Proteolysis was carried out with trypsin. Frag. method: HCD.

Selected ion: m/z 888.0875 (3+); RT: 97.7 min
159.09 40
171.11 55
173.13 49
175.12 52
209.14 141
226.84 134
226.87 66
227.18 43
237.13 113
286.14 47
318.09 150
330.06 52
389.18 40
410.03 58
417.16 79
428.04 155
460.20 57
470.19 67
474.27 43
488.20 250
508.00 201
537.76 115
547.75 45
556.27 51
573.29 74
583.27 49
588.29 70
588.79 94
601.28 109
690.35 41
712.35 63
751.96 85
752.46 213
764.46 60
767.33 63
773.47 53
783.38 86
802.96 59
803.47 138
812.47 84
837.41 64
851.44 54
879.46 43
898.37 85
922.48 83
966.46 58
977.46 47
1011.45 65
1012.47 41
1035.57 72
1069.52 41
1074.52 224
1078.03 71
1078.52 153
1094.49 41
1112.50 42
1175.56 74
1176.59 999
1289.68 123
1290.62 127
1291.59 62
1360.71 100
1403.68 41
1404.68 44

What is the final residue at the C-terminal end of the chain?
R (arginine).

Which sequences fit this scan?
HVETENGMITFLDTPGHAAFTSMR
Estimated confidence: firm

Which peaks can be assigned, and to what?
175.12: y1
209.14: a2
237.13: b2
537.76: y10²⁺
547.75: b10-H2O²⁺
588.29: y11²⁺
588.79: y11²⁺ iso1
712.35: y6
767.33: b7
783.38: y7
898.37: b8
977.46: y9
1011.45: b9
1074.52: y10
1094.49: b10-H2O
1112.50: b10
1175.56: y11
1403.68: y13
1404.68: y13 iso1

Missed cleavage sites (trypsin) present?
Missed cleavages: none.